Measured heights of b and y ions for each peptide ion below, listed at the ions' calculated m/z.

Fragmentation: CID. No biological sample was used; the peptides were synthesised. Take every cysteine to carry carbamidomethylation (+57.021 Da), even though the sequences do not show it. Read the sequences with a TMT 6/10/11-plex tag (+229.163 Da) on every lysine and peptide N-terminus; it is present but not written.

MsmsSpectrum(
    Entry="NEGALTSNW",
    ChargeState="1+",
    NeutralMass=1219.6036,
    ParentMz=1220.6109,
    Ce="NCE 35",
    mz_array=[344.213, 473.256, 530.277, 601.314, 714.398, 815.446, 877.405, 902.478, 1016.521],
    intensity_array=[40, 290, 240, 620, 800, 590, 20, 330, 1000],
    label=["b1", "b2", "b3", "b4", "b5", "b6", "y8", "b7", "b8"]
)

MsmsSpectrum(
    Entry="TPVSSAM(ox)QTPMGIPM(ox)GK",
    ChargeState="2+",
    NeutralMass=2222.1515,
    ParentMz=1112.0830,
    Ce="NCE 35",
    mz_array=[331.218, 376.276, 433.297, 527.339, 614.371, 677.385, 701.403, 726.367, 772.440, 790.469, 805.401, 847.491, 919.476, 946.978, 1047.534, 1075.584, 1148.582, 1176.632, 1304.690, 1376.675, 1433.697, 1451.726, 1522.763, 1546.781, 1609.795, 1696.827, 1847.890, 1892.948],
    intensity_array=[40, 70, 70, 40, 220, 680, 80, 20, 150, 20, 20, 50, 20, 140, 1000, 180, 90, 40, 20, 50, 60, 40, 20, 600, 20, 20, 20, 50],
    label=["b1", "y1", "y2", "b3", "b4", "y4", "b5", "y11(2+)", "b6", "y5", "y13(2+)", "y6", "b7", "y16(2+)", "b8", "y8", "b9", "y9", "y10", "b11", "b12", "y11", "y12", "b13", "y13", "y14", "b16", "y16"]
)

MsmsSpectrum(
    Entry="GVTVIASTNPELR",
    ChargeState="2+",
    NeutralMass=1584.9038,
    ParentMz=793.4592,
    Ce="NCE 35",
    mz_array=[287.192, 288.203, 386.260, 444.233, 487.308, 514.298, 586.376, 628.341, 699.460, 729.389, 770.497, 816.421, 857.529, 887.458, 958.577, 1000.542, 1072.620, 1099.611, 1169.673, 1200.658, 1298.715, 1299.727, 1411.799],
    intensity_array=[190, 450, 390, 10, 540, 230, 860, 100, 860, 170, 600, 430, 240, 970, 110, 1000, 620, 390, 10, 820, 430, 310, 140],
    label=["b1", "y2", "b2", "y8(2+)", "b3", "y4", "b4", "y5", "b5", "y6", "b6", "y7", "b7", "y8", "b8", "y9", "b9", "y10", "b10", "y11", "b11", "y12", "b12"]
)

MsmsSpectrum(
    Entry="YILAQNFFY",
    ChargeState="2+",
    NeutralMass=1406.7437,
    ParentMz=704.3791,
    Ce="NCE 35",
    mz_array=[329.150, 393.234, 476.218, 506.318, 590.261, 619.402, 718.320, 789.357, 818.497, 902.441, 932.540, 1079.609, 1226.677],
    intensity_array=[513, 27, 54, 108, 189, 162, 54, 81, 243, 81, 189, 1000, 27],
    label=["y2", "b1", "y3", "b2", "y4", "b3", "y5", "y6", "b5", "y7", "b6", "b7", "b8"]
)

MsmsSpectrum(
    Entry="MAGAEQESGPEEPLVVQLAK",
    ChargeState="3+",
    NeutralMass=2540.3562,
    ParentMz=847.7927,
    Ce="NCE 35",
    mz_array=[376.276, 447.313, 489.269, 500.342, 548.868, 560.397, 613.390, 677.911, 688.456, 689.349, 726.437, 754.948, 787.524, 798.464, 817.408, 862.985, 886.592, 927.015, 946.450, 991.536, 1033.482, 1055.565, 1090.504, 1091.084, 1096.729, 1445.642, 1542.694],
    intensity_array=[1000, 750, 188, 62, 125, 375, 62, 62, 438, 312, 312, 125, 500, 250, 938, 62, 125, 125, 250, 188, 250, 62, 312, 188, 312, 312, 62],
    label=["y1", "y2", "b3", "y7(2+)", "y8(2+)", "y3", "y9(2+)", "y10(2+)", "y4", "b5", "y11(2+)", "y12(2+)", "y5", "y13(2+)", "b6", "y14(2+)", "y6", "y15(2+)", "b7", "y16(2+)", "b8", "y18(2+)", "b9", "y19(2+)", "y8", "b12", "b13"]
)

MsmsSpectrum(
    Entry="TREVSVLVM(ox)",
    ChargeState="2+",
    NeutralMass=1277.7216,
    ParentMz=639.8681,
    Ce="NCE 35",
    mz_array=[265.122, 378.206, 401.735, 451.269, 487.319, 507.811, 557.345, 616.362, 715.430, 802.462, 901.530, 1014.615, 1113.683],
    intensity_array=[60, 20, 10, 70, 10, 520, 1000, 30, 20, 20, 120, 220, 150],
    label=["y2", "y3", "b5(2+)", "b6(2+)", "b2", "b7(2+)", "b8(2+)", "b3", "b4", "b5", "b6", "b7", "b8"]
)

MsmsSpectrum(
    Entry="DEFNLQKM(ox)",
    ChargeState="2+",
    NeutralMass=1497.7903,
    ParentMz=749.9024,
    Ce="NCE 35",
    mz_array=[345.197, 474.240, 667.379, 848.435, 976.494],
    intensity_array=[200, 200, 1000, 200, 200],
    label=["b1", "b2", "b7(2+)", "b5", "b6"]
)

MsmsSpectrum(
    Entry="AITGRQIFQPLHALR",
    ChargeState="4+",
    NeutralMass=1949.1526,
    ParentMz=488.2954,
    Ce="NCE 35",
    mz_array=[175.119, 248.653, 288.203, 353.722, 359.240, 364.734, 414.291, 428.764, 460.274, 479.281, 496.299, 515.339, 531.314, 554.993, 558.840, 592.688, 609.383, 622.869, 671.396, 706.436, 728.462],
    intensity_array=[20, 140, 40, 120, 190, 40, 30, 150, 20, 20, 470, 20, 100, 30, 290, 10, 60, 1000, 20, 180, 280],
    label=["y1", "y4(2+)", "y2", "y6(2+)", "y3", "b5(2+)", "b2", "b6(2+)", "y11(3+)", "y12(3+)", "y4", "b3", "b12(3+)", "b13(3+)", "b8(2+)", "b14(3+)", "y5", "b9(2+)", "b10(2+)", "y6", "b5"]
)

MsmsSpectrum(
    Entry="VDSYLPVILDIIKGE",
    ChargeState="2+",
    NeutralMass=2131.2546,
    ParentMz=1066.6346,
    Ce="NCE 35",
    mz_array=[329.239, 562.340, 663.416, 675.424, 788.508, 801.489, 807.445, 845.005, 902.519, 903.535, 904.498, 964.597, 993.108, 1003.566, 1016.619, 1116.650, 1129.703, 1228.771, 1229.734, 1325.824, 1344.761, 1457.845, 1570.929, 1804.031],
    intensity_array=[20, 240, 20, 170, 540, 10, 690, 10, 30, 250, 130, 500, 410, 190, 320, 190, 150, 50, 140, 1000, 390, 110, 100, 20],
    label=["b1", "y3", "y10(2+)", "y4", "y5", "y12(2+)", "b5", "y13(2+)", "y14(2+)", "y6", "b6", "b13(2+)", "b14(2+)", "b7", "y7", "b8", "y8", "y9", "b9", "y10", "b10", "b11", "b12", "y14"]
)

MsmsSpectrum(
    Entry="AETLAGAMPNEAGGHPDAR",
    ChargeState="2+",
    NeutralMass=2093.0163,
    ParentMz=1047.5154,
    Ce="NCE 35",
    mz_array=[301.207, 430.250, 458.236, 531.298, 595.295, 626.280, 644.382, 652.316, 709.338, 715.419, 772.440, 780.375, 818.901, 843.477, 897.415, 909.417, 924.941, 960.460, 974.518, 1023.460, 1120.513, 1185.614, 1251.553, 1314.656, 1322.591, 1379.612, 1385.693, 1442.715, 1450.649, 1499.736, 1563.733, 1636.795, 1664.781, 1793.823, 1848.875, 1919.912],
    intensity_array=[20, 200, 130, 280, 40, 70, 390, 40, 110, 450, 380, 320, 40, 800, 20, 40, 40, 50, 700, 40, 1000, 30, 370, 140, 160, 540, 80, 30, 370, 60, 120, 170, 110, 50, 390, 40],
    label=["b1", "b2", "y4", "b3", "y5", "y12(2+)", "b4", "y6", "y7", "b5", "b6", "y8", "b15(2+)", "b7", "y18(2+)", "y9", "b17(2+)", "b18(2+)", "b8", "y10", "y11", "b10", "y12", "b11", "y13", "y14", "b12", "b13", "y15", "b14", "y16", "b15", "y17", "y18", "b17", "b18"]
)

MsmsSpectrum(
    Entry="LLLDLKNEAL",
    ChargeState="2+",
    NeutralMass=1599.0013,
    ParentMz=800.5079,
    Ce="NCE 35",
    mz_array=[343.254, 456.338, 569.422, 577.899, 634.921, 684.449, 699.442, 734.961, 803.482, 916.567, 1031.593, 1144.677, 1154.791, 1257.762],
    intensity_array=[200, 230, 140, 110, 220, 770, 1000, 790, 10, 620, 210, 200, 20, 200],
    label=["b1", "b2", "b3", "b6(2+)", "b7(2+)", "b4", "b8(2+)", "b9(2+)", "y5", "y6", "y7", "y8", "b6", "y9"]
)